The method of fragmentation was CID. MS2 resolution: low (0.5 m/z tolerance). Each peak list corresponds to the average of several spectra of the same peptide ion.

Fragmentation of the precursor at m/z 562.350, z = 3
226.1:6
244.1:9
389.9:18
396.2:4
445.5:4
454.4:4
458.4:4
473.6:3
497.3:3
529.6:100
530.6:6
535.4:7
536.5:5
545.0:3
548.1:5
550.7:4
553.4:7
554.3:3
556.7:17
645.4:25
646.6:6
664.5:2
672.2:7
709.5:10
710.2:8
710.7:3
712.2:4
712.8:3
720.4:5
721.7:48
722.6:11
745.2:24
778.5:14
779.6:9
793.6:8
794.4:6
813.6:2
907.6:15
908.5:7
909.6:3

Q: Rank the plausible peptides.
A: VPAKPATLEPKPIVPK
Estimated confidence: 0.99

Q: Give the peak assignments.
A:
m/z 529.6: y15 3+
m/z 721.7: b14 2+
m/z 645.4: y12 2+
m/z 745.2: y14 2+
m/z 389.9: b8 2+ or y7 2+
m/z 556.7: precursor-H2O 3+
m/z 907.6: y8 or b9
m/z 778.5: y7 or b8
m/z 709.5: y13 2+
m/z 244.1: y2
m/z 793.6: y15 2+
m/z 535.4: y5-H2O
m/z 553.4: y5
m/z 396.2: b4
m/z 554.3: y5 M+1
m/z 664.5: y6-NH3

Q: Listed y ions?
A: y2, y5, y12, y13, y14 and y15.

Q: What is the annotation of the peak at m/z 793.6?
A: The identity of the m/z 793.6 peak is y15 2+: the last 15 residues (PAKPATLEPKPIVPK), charge 2+.

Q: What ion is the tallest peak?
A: Peak m/z 529.6 -> y15 3+: the last 15 residues (PAKPATLEPKPIVPK), charge 3+.

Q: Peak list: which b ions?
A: b4 and b14.